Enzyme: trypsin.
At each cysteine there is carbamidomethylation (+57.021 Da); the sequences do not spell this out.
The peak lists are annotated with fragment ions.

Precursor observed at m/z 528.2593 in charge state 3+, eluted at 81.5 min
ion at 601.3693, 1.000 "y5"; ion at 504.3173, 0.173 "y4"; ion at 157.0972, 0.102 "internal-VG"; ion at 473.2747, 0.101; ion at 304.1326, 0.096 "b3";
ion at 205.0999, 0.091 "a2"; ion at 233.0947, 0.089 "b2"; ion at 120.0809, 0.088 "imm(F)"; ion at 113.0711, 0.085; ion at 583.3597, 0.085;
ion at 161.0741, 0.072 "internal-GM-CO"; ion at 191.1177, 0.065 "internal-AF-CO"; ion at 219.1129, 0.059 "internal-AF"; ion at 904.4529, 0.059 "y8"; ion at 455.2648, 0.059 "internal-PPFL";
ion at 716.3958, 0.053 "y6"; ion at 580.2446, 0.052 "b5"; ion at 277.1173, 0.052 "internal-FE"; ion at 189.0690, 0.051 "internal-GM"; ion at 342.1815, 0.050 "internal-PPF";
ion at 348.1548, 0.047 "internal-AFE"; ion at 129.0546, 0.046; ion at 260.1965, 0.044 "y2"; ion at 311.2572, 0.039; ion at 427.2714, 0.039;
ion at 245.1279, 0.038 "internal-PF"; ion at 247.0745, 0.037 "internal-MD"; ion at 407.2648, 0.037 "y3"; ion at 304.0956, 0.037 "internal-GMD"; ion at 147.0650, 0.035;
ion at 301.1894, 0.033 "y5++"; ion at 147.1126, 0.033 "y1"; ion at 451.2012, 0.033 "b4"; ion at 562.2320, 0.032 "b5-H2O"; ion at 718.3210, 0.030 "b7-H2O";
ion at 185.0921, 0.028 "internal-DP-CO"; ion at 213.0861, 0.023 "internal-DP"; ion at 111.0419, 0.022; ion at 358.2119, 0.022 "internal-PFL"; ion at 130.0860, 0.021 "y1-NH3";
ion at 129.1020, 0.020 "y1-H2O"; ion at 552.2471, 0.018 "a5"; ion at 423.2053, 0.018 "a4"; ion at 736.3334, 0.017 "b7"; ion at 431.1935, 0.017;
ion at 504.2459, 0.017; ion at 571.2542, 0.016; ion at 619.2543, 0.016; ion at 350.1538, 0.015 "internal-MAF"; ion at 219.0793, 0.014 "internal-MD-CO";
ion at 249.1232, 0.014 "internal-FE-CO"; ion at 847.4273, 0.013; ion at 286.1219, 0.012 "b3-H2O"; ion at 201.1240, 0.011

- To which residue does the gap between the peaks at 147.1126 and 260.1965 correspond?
  Spacing 113.0839 -> leucine or isoleucine (L/I), residue mass 113.0841.

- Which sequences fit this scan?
  TMAFEVGMDPPFLK - very strong

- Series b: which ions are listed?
  b2, b3, b4, b5 and b7.

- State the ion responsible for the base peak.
  Ion y5 is the peak at m/z 601.3693: the last 5 residues (PPFLK), charge 1+.

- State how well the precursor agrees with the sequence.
  With a calculated m/z of 528.2597, the error comes to -0.7 ppm.

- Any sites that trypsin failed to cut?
  No site was missed.